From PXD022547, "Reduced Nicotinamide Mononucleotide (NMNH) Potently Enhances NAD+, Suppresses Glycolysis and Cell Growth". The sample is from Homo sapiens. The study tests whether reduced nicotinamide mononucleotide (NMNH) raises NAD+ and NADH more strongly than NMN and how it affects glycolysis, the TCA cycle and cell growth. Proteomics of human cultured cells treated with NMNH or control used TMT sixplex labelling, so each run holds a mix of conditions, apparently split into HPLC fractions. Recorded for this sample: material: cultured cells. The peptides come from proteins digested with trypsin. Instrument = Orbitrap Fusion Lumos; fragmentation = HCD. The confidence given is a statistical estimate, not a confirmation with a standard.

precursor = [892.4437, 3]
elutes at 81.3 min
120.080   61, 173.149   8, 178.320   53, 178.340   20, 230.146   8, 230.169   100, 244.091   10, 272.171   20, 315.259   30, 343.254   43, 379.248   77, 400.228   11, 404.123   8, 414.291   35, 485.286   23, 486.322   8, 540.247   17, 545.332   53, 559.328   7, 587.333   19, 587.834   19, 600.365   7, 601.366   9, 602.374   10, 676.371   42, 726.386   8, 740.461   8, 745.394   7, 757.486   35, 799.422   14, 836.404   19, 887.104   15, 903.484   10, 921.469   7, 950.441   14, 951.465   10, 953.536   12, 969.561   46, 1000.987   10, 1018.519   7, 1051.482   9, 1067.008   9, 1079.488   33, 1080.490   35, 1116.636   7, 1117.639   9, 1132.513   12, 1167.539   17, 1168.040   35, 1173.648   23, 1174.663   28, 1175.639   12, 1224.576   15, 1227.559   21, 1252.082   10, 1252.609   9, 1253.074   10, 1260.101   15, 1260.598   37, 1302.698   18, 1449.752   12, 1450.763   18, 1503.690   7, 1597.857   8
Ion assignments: [(272.171, "y2 +PR"), (400.228, "y3 +Q"), (757.486, "y4 +K(tmt)"), (379.248, "y4++"), (969.561, "y6 +PD"), (485.286, "y6++"), (1116.636, "y7 +F"), (1173.648, "y8 +G"), (587.333, "y8++"), (1302.698, "y9 +E"), (1449.752, "y10 +F"), (343.254, "b1 +(tmt)-I"), (414.291, "b2 +A"), (545.332, "b3 +M"), (676.371, "b4 +M"), (836.404, "b5 +C(cam)"), (950.441, "b6 +N"), (1079.488, "b7 +E"), (740.461, "y4-NH3"), (315.259, "a1"), (244.091, "internal NE"), (404.123, "internal C(cam)NE"), (486.322, "internal K(tmt)Q"), (120.080, "imm F"), (230.169, "cleaved tag"), (587.834, "y8++ isotope"), (1080.490, "b7 isotope"), (1117.639, "y7 isotope"), (1450.763, "y10 isotope")]
Top candidate: (tmt)-IAMMC(cam)NEFFEGFPDK(tmt)QPR, probability 0.99
Modifications: a TMT 6/10/11-plex tag on the N-terminus, carbamidomethylation on C5 and a TMT 6/10/11-plex tag on K15 | Share of listed intensity explained: 63% | Protein match: Protein S100-A4 (S100A4, P26447) | Protein positions: 82-99 | Protein's organism: Homo sapiens | Neutral mass: 2674.309 Da | Termini: one end was not made by the enzyme | Residues whose order the peaks leave open: P13-D14, P17-R18